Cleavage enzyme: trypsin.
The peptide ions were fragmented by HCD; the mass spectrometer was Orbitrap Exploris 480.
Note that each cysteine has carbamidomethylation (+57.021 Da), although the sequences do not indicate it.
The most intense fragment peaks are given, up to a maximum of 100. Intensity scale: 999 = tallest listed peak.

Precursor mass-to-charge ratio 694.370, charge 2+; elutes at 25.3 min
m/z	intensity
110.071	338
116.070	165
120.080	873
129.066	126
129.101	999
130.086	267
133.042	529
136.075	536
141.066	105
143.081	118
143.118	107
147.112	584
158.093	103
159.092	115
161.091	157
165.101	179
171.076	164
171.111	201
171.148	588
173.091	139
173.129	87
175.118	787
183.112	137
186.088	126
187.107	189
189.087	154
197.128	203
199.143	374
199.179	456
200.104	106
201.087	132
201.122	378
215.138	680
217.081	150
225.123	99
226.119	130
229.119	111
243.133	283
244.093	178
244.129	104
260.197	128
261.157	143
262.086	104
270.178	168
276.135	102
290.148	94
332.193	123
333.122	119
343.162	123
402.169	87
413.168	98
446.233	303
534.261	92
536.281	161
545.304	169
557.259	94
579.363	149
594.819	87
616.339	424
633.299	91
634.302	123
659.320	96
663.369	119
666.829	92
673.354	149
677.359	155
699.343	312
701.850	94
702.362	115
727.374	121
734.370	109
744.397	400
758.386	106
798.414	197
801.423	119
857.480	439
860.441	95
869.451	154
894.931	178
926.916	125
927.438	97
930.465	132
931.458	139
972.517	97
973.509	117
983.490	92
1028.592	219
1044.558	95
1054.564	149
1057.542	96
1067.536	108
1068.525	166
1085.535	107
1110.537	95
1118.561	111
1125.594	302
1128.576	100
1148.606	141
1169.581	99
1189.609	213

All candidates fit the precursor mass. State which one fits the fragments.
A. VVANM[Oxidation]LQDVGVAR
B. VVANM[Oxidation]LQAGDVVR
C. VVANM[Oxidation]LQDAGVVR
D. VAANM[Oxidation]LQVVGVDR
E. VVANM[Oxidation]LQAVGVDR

(E)

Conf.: 99%
Ion assignments: 158.093: y1-NH3; 171.148: a2; 175.118: y1; 199.143: b2; 270.178: b3; 290.148: y2; 333.122: int. ANM[Oxidation]; 446.233: y4; 545.304: y5; 616.339: y6; 727.374: y7-NH3; 744.397: y7; 857.480: y8; 1054.564: y10-CH4SO; 1118.561: y10; 1125.594: y11-CH4SO; 1189.609: y11